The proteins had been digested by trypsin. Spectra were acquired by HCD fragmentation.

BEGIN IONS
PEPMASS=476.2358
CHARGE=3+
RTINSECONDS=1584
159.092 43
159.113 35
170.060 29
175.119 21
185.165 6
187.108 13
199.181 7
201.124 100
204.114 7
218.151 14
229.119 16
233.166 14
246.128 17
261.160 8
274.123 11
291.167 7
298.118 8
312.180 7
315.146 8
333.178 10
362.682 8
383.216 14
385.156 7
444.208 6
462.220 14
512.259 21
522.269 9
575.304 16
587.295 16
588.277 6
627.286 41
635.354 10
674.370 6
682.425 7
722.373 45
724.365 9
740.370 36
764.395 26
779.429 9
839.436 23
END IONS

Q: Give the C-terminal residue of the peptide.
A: R = arginine.

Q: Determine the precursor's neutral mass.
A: Multiplying (m/z − 1.00728) by 3 gives a neutral mass of 1425.686 Da.

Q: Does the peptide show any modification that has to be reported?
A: Yes, modified as follows: carbamidomethylation on C3.

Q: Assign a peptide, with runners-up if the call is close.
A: WQC(+57.02)IVLDEAHR (confident)

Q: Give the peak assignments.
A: [(159.092, "immonium W"), (175.119, "y(1)"), (298.118, "b(2)-NH3"), (312.180, "y(2)"), (315.146, "b(2)"), (383.216, "y(3)"), (512.259, "y(4)"), (627.286, "y(5)"), (740.370, "y(6)"), (839.436, "y(7)")]

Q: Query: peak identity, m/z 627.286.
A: Ion y(5) is the peak at m/z 627.286: the last 5 residues (DEAHR), charge 1+.

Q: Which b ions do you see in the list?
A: b2.

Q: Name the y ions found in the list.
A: y1, y2, y3, y4, y5, y6 and y7.

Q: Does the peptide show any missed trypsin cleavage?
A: None present.